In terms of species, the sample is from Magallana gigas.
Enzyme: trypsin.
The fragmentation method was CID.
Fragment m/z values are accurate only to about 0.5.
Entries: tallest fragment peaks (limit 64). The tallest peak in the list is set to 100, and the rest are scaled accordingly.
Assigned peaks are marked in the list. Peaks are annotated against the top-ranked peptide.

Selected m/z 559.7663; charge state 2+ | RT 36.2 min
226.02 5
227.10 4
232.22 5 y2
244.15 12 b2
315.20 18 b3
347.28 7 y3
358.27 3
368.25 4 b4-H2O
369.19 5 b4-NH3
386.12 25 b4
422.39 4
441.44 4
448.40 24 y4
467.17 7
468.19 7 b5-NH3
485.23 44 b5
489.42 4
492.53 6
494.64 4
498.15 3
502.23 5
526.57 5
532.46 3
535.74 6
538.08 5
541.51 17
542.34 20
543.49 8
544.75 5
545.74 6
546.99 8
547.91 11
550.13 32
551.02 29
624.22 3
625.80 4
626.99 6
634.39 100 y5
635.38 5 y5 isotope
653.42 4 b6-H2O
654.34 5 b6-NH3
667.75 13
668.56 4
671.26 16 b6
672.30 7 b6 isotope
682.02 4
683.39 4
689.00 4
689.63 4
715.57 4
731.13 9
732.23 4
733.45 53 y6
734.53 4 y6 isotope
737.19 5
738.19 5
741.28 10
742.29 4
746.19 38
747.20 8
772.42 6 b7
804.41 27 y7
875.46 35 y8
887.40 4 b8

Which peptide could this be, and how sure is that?
1. DQAAVWTDGR (0.99)

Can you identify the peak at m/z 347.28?
The ion at m/z 347.28 is y3, corresponding to the last 3 residues (DGR), charge 1+.